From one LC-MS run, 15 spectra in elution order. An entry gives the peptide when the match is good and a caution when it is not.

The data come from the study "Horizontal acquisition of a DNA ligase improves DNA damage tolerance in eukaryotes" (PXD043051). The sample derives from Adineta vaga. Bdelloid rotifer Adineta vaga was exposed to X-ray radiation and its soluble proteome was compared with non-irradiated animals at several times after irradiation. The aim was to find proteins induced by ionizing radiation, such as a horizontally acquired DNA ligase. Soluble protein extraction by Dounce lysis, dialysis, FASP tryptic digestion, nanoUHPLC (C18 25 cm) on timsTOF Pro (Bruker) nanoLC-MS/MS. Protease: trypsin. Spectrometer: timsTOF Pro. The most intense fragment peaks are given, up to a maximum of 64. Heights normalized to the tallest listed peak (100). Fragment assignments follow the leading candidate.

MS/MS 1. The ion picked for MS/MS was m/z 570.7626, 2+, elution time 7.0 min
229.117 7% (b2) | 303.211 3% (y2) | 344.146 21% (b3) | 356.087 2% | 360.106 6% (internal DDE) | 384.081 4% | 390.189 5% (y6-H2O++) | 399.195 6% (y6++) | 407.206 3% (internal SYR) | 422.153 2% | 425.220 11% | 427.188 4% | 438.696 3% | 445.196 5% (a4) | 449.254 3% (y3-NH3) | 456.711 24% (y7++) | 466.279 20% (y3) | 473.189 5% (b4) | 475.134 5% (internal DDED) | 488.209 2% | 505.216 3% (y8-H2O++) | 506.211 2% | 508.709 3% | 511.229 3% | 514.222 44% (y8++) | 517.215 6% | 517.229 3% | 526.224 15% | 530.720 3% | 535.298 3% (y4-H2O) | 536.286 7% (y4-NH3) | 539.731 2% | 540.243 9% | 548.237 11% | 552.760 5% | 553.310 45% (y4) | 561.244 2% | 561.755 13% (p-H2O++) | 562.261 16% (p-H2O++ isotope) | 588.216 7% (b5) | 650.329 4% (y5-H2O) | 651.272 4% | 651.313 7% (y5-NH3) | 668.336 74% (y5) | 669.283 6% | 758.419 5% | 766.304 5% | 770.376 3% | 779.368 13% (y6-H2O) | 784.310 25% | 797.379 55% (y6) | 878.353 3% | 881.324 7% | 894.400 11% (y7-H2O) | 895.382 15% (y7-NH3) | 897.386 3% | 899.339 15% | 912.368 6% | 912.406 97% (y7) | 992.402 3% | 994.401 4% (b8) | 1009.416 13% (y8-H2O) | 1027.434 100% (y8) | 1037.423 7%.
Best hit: LDDEDSYRK
Conf.: very strong
Modifications: none
Observed mass: 1139.511 Da
Order not fixed by the main ion series: none

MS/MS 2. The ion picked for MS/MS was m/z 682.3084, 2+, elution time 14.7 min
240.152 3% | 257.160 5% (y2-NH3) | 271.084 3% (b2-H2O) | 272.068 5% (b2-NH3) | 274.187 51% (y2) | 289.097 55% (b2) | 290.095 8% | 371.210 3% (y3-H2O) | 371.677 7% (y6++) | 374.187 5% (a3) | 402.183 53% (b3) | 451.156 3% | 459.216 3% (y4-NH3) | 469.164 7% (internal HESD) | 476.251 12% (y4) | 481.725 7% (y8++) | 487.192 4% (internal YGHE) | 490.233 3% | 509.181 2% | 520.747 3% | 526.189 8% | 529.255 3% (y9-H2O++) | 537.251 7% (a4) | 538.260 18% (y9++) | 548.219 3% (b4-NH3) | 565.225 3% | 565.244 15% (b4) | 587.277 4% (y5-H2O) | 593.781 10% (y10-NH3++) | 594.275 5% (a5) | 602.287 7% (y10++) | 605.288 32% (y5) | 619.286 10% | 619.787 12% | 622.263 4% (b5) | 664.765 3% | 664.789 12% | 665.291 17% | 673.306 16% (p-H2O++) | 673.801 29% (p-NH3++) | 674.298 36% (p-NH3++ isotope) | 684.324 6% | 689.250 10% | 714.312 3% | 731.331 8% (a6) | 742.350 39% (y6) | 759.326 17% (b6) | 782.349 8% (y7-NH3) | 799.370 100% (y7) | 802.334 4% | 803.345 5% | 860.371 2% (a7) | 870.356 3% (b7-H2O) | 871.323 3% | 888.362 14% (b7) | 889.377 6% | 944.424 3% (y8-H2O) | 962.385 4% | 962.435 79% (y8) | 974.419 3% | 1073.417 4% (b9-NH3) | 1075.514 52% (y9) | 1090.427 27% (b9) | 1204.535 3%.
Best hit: C[+57.0215]QLYGHESDVR
Conf.: very strong
Modifications: carbamidomethylation on C1
Observed mass: 1362.602 Da
Order not fixed by the main ion series: S8-D9, V10-R11

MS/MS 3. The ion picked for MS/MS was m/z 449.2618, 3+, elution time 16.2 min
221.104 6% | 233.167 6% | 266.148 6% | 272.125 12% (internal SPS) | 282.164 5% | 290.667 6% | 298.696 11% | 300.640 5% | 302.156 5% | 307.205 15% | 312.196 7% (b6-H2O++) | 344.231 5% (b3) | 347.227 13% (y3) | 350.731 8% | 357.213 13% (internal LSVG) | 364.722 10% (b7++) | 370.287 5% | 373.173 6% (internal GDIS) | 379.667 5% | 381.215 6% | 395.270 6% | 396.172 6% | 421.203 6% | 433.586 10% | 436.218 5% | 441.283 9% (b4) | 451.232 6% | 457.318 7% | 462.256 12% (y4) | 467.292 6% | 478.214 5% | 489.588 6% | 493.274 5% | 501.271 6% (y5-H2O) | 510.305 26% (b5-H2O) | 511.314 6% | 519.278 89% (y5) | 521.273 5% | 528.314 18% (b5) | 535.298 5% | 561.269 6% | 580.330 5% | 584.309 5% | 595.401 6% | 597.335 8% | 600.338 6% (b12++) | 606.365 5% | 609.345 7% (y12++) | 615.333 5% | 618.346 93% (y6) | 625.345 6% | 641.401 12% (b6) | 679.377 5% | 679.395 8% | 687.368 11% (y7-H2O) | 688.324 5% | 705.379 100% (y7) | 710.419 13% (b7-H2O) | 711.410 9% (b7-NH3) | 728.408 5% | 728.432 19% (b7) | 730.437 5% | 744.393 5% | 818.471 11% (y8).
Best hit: KKSPSLSVGDISK
Conf.: very strong
Modifications: none
Observed mass: 1344.764 Da
Order not fixed by the main ion series: K2-S3, I11-S12

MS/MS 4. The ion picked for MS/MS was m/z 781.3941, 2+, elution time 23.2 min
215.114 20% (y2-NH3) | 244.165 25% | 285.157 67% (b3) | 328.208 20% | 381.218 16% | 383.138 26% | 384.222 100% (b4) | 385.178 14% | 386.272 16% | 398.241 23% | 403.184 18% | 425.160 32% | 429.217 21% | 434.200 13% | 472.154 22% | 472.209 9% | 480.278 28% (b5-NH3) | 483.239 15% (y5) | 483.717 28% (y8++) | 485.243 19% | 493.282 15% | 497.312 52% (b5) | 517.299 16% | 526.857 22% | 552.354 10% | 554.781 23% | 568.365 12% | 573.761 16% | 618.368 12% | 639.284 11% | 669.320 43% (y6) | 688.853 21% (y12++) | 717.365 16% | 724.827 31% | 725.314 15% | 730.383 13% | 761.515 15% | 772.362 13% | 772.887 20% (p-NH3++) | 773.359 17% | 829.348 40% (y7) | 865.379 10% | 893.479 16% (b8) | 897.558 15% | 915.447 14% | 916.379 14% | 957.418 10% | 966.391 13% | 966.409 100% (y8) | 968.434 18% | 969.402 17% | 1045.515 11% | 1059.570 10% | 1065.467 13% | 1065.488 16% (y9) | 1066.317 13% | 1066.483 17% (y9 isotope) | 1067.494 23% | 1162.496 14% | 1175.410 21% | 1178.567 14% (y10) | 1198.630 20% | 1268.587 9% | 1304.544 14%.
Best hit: GQVVLVHC[+57.0215]WGGHGR
Conf.: very strong
Modifications: carbamidomethylation on C8
Observed mass: 1560.774 Da
Order not fixed by the main ion series: G1-Q2, G10-R14

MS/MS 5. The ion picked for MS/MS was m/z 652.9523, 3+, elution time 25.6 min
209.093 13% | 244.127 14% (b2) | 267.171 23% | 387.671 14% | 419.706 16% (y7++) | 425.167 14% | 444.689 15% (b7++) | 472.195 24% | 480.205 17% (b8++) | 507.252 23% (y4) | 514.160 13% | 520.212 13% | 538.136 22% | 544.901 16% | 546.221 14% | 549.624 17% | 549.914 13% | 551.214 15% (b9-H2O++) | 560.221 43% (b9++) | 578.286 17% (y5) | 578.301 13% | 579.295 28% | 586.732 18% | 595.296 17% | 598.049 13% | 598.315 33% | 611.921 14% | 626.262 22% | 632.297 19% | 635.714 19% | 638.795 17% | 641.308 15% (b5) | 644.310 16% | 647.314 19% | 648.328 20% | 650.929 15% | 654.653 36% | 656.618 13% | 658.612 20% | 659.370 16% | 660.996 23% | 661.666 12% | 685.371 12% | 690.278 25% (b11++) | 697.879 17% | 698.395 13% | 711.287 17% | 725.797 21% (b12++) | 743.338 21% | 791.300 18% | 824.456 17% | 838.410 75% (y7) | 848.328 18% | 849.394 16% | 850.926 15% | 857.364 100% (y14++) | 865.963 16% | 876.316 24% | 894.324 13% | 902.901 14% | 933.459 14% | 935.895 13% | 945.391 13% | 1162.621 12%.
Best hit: DKPYHC[+57.0215]SAC[+57.0215]PYASSWK
Conf.: strong
Modifications: carbamidomethylation on C6 and carbamidomethylation on C9
Observed mass: 1955.835 Da
Order not fixed by the main ion series: D1-K2, P3-H5, C6-S7, P10-Y11, S13-K16

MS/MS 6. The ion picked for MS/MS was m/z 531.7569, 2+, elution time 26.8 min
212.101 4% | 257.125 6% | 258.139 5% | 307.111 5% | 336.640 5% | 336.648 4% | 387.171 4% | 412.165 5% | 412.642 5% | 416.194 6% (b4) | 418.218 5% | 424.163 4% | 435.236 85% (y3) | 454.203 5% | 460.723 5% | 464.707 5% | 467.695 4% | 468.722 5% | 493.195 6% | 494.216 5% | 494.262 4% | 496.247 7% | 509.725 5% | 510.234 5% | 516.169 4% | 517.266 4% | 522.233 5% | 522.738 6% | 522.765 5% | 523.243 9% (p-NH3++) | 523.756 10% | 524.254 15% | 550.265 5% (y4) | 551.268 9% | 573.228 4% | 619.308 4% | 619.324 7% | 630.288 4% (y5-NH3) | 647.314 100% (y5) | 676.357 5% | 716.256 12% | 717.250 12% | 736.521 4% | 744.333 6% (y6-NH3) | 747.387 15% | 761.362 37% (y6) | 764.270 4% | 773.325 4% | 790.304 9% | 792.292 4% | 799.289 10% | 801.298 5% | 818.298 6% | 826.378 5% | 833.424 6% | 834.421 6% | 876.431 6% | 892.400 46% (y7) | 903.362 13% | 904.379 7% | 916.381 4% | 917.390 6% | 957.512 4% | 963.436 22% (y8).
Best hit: VAMNPDPYR
Conf.: very strong
Modifications: none
Observed mass: 1061.499 Da
Order not fixed by the main ion series: P7-R9

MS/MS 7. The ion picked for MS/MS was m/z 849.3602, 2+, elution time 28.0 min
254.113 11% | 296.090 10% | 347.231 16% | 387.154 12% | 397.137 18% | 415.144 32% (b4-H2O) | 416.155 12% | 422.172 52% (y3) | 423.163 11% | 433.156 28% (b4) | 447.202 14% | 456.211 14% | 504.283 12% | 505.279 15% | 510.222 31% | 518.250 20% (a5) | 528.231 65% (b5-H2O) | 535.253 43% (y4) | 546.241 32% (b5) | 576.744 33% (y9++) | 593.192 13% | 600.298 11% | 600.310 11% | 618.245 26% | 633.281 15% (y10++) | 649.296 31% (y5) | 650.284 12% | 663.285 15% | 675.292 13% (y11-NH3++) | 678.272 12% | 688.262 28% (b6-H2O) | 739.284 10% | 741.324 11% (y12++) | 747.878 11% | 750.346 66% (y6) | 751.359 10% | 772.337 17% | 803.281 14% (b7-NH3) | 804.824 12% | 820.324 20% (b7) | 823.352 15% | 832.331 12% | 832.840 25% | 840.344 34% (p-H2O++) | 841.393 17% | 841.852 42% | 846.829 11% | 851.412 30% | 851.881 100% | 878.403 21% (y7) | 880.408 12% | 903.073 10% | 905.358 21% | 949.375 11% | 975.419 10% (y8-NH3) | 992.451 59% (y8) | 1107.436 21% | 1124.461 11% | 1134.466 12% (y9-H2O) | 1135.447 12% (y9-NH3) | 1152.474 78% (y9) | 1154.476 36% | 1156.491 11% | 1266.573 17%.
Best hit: ESDTLC[+57.0215]NQTNLC[+57.0215]DK
Conf.: very strong
Modifications: carbamidomethylation on C6 and carbamidomethylation on C12
Observed mass: 1696.706 Da
Order not fixed by the main ion series: E1-S2, D3-T4, C12-K14

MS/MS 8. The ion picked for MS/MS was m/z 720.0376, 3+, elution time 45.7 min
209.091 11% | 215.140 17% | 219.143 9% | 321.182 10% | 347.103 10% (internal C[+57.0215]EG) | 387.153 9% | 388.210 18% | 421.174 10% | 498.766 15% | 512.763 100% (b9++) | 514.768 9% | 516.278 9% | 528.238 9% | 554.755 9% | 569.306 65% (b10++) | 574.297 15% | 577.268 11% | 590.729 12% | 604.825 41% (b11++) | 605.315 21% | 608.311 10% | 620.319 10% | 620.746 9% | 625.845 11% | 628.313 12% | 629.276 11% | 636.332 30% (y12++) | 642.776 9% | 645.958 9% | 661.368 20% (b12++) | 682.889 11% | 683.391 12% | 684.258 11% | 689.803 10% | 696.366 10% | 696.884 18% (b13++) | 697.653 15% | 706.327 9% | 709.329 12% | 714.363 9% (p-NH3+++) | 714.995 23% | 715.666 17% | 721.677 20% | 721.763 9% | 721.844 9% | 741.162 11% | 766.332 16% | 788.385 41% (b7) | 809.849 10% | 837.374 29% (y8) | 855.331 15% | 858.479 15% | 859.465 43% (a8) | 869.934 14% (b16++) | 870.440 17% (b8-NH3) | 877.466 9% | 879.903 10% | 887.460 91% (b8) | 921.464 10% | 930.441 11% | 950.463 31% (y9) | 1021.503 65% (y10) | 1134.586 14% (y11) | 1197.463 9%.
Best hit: RDTQSSLVHIALAC[+57.0215]EGVSSK
Conf.: strong
Modifications: carbamidomethylation on C14
Observed mass: 2157.091 Da
Order not fixed by the main ion series: R1-L7, C14-G16, V17-K20

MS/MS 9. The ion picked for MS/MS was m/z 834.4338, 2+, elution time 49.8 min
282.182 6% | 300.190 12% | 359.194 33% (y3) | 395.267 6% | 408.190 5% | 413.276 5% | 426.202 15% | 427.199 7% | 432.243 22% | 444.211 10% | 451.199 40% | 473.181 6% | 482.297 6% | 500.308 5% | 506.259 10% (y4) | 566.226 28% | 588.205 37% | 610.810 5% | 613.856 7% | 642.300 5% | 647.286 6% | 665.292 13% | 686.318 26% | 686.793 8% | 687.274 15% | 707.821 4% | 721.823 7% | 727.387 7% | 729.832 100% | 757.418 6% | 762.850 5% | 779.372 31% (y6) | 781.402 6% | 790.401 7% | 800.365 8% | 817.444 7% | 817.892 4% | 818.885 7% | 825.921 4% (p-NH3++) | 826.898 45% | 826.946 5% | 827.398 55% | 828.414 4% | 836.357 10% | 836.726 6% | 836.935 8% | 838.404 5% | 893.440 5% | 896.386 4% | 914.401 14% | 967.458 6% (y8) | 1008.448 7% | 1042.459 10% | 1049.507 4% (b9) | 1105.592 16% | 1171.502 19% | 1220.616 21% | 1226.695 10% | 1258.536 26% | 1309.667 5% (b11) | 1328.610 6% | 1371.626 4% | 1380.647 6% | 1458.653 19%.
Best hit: KVISC[+57.0215]LSTC[+57.0215]IFPDK
Conf.: strong
Modifications: carbamidomethylation on C5 and carbamidomethylation on C9
Observed mass: 1666.853 Da
Order not fixed by the main ion series: K1-L6, S7-T8, P12-K14

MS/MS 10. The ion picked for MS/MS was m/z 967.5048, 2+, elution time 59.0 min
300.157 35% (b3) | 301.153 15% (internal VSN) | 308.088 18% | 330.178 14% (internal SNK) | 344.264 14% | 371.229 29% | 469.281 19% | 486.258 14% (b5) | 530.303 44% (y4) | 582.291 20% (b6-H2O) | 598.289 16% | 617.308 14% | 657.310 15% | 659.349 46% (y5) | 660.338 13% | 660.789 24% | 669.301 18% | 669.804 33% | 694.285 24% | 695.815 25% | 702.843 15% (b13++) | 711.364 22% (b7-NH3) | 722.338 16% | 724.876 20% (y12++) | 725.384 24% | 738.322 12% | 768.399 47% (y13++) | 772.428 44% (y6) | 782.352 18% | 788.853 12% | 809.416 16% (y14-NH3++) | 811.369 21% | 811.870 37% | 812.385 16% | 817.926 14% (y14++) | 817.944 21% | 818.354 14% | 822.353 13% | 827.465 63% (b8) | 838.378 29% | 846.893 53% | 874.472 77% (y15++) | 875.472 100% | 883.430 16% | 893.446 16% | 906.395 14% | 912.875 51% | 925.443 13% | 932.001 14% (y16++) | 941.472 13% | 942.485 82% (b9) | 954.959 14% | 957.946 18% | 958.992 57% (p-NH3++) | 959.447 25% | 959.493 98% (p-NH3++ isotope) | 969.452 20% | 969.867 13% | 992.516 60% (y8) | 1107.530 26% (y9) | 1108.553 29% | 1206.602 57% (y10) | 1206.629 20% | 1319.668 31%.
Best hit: ADLVSNKVDGYLENQLR
Conf.: very strong
Modifications: none
Observed mass: 1932.995 Da
Order not fixed by the main ion series: N6-K7, G10-Y11, N14-R17

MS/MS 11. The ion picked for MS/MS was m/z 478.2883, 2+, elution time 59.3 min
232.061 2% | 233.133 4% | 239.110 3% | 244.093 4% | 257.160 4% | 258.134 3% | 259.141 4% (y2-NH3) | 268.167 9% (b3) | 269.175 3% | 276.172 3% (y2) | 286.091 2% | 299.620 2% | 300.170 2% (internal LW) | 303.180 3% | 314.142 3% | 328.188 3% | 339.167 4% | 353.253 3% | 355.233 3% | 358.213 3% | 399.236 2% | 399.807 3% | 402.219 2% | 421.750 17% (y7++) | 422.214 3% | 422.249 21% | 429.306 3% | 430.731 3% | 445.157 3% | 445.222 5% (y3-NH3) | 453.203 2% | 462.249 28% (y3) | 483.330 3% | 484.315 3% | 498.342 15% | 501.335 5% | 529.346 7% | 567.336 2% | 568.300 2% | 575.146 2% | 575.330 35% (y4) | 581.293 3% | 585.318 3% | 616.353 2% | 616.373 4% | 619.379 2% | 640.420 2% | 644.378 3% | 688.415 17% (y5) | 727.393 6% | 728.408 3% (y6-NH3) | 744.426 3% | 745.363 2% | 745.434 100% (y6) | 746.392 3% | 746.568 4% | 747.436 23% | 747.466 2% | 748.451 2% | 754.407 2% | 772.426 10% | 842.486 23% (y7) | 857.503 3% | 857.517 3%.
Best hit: LPGILWTR
Conf.: moderate
Competing matches: LPGLLWTR [very weak]
Observed mass: 954.562 Da

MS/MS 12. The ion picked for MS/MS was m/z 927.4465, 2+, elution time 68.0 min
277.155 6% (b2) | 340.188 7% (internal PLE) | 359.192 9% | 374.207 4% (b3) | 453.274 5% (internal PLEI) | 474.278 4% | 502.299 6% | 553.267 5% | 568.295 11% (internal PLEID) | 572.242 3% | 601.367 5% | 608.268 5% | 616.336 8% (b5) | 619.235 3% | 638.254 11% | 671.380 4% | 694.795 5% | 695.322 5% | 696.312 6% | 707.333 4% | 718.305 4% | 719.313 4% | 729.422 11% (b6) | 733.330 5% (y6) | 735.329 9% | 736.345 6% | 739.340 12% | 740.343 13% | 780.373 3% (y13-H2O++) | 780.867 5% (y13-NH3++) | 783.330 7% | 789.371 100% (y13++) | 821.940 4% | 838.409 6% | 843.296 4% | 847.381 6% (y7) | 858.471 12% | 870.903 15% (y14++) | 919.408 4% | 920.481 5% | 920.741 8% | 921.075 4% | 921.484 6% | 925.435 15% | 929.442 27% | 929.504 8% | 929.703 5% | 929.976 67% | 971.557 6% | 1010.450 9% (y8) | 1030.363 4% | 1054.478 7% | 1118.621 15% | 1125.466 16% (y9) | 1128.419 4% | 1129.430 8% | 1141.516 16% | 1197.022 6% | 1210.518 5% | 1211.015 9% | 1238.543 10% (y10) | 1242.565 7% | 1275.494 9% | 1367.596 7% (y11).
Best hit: LYPLEIDYNNDEVEK
Conf.: very strong
Modifications: none
Observed mass: 1852.878 Da
Order not fixed by the main ion series: N10-K15

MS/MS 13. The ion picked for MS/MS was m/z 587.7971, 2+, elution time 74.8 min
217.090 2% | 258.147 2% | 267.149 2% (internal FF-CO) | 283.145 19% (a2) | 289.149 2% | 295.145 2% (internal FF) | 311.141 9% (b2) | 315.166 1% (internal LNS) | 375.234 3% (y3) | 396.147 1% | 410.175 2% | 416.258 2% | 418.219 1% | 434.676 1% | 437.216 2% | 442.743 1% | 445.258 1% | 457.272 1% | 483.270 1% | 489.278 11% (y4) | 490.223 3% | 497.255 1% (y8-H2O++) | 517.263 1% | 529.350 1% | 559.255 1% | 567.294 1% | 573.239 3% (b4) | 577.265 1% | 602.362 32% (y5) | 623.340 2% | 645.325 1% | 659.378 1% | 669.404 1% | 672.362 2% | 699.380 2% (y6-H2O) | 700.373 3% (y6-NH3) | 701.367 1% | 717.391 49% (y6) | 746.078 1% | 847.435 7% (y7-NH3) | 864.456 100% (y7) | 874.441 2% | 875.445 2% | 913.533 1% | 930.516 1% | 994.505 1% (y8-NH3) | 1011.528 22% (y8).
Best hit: YFFDLNSLR
Conf.: very strong
Modifications: none
Observed mass: 1173.580 Da
Order not fixed by the main ion series: S7-R9

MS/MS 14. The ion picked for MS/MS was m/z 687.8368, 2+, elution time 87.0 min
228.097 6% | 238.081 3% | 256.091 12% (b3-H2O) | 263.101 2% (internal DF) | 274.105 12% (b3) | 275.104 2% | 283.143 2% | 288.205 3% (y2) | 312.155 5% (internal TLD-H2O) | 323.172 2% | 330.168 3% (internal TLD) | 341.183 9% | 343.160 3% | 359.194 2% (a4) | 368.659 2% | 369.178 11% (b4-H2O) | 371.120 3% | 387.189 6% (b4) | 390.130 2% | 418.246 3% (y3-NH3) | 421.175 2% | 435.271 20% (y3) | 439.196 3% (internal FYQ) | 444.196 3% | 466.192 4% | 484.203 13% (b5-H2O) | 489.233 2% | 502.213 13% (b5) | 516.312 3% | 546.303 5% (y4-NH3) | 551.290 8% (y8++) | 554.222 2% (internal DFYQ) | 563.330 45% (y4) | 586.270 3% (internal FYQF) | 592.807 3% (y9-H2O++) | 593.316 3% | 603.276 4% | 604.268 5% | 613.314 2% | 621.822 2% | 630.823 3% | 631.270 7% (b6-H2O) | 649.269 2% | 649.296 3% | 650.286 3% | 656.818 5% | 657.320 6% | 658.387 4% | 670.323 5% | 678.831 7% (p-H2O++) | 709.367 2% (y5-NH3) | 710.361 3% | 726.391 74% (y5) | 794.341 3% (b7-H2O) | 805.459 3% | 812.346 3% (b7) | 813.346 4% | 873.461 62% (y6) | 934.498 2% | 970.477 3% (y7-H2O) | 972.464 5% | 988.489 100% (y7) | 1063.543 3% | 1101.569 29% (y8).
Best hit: DGTLDFYQFLR
Conf.: very strong
Modifications: none
Observed mass: 1373.659 Da
Order not fixed by the main ion series: D1-T3, L10-R11

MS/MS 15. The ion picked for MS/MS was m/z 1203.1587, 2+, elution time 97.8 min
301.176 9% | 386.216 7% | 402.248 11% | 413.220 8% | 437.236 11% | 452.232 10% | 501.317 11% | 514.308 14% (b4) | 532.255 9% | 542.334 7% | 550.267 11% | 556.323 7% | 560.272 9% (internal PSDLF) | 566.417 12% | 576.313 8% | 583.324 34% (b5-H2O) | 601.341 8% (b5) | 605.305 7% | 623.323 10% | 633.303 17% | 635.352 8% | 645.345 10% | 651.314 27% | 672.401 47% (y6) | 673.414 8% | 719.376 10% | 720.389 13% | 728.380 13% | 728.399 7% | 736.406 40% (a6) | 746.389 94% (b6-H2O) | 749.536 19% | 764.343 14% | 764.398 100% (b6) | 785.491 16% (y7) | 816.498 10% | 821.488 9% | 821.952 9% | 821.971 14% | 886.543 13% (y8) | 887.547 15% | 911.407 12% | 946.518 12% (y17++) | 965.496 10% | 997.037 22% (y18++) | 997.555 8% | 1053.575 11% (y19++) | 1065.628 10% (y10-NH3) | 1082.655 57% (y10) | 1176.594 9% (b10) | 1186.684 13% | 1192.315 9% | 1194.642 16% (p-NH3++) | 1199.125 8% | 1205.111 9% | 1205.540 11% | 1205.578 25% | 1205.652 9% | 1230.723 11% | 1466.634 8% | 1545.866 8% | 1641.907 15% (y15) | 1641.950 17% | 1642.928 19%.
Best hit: LWLTSYPSDLFPVTILQNGIK
Conf.: very strong
Modifications: none
Observed mass: 2404.303 Da
Order not fixed by the main ion series: L1-W2, P7-L10, P12-V13, L16-K21